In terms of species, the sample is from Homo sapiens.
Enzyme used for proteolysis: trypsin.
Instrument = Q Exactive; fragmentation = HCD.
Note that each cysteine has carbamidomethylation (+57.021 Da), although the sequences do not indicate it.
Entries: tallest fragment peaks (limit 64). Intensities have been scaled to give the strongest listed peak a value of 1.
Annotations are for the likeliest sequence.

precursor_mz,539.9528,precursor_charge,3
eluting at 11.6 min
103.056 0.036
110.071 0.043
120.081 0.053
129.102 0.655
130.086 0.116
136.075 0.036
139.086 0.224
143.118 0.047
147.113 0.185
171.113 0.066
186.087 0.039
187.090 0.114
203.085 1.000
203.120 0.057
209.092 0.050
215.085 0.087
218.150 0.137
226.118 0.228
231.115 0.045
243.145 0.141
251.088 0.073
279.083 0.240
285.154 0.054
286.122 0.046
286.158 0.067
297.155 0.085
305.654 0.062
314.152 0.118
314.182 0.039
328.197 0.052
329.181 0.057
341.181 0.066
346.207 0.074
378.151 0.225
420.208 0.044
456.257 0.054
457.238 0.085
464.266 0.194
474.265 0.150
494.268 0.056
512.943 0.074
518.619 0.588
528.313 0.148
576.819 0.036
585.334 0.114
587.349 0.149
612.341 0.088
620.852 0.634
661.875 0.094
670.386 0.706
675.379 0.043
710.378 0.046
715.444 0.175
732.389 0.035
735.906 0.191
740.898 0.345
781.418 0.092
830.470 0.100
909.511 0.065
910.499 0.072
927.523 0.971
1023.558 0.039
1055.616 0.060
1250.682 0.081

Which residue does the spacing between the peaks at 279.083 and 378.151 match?
Peak-to-peak difference 99.068; matches valine (V), residue mass 99.068.

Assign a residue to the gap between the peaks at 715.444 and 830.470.
The gap is 115.026, which matches aspartate (D), residue mass 115.027.

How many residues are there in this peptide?
Residues: 14.

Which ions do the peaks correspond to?
147.113	y1 +K
218.150	y2 +A
346.207	y3 +Q
474.265	y4 +Q
587.349	y5 +I
715.444	y6 +K
830.470	y7 +D
927.523	y8 +P
464.266	y8^2
1055.616	y9 +K
528.313	y9^2
585.334	y10^2 +N
620.852	y11^2 +A
670.386	y12^2 +V
735.906	y13^2 +M
279.083	b2 +M(+15.99)M
378.151	b3 +V
129.102	y1-H2O
130.086	y1-NH3
328.197	y3-H2O
329.181	y3-NH3
456.257	y4-H2O
457.238	y4-NH3
909.511	y8-H2O
910.499	y8-NH3
576.819	y10-NH3^2
612.341	y11-NH3^2
661.875	y12-NH3^2
215.085	b2-CH4SO
314.152	b3-CH4SO
251.088	a2
518.619	precursor-CH4SO^3
143.118	int(VA-CO)
171.113	int(VA)
186.087	int(AN)
203.120	int(MV-CO)
231.115	int(MV)
243.145	int(NK)
285.154	int(VAN)
314.182	int(ANK)
341.181	int(KPD)
710.378	int(PDKIQQ)

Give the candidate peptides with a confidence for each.
M(+15.99)MVANKPDKIQQAK
Match confidence: fairly high, 95%
Other candidates: MM(+15.99)VANKPDKIQQAK - very low, 5%

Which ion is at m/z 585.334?
The m/z 585.334 peak is y10^2, meaning the last 10 residues (NKPDKIQQAK), charge 2+.